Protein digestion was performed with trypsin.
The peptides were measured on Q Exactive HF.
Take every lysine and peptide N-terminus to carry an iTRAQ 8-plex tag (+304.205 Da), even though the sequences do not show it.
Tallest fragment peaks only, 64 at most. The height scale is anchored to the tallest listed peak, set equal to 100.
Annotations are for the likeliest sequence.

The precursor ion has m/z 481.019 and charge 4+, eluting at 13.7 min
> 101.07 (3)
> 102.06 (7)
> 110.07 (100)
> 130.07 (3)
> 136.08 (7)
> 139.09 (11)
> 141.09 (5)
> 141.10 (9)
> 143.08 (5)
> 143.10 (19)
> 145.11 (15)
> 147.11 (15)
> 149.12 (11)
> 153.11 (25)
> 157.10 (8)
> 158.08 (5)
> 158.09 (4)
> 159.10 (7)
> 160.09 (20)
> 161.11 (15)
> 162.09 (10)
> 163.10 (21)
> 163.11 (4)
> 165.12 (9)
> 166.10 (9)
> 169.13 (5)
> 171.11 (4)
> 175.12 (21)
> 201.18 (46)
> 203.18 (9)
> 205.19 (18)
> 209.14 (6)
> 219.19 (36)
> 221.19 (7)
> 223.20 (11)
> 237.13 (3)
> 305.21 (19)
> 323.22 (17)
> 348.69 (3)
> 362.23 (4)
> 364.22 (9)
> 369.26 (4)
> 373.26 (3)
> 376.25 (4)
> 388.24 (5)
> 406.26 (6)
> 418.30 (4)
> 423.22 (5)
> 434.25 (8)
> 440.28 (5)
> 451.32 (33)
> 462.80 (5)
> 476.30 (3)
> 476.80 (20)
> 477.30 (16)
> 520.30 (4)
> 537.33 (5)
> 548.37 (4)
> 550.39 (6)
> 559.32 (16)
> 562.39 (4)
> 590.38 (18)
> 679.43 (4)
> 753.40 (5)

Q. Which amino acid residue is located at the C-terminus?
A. Arginine, symbol R.

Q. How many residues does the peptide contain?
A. Residue count: 16.

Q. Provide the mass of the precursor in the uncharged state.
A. The neutral mass is 1920.047 Da, from (m/z − 1.00728) × 4.

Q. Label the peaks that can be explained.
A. 102.06: immonium E | 110.07: immonium H | 158.09: y1-NH3 | 175.12: y1 | 305.21: whole tag | 348.69: y6^2 | 364.22: b4^2 | 373.26: y3 | 406.26: b1 | 440.28: b6-H2O^2 | 477.30: b2 | 559.32: y5 | 562.39: a3 | 590.38: b3 | 753.40: y7

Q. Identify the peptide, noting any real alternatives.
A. TALHVAAAEGHGEVVR
Match confidence: 99%

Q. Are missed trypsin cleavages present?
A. None.

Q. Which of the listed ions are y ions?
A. y1, y3, y5, y6 and y7.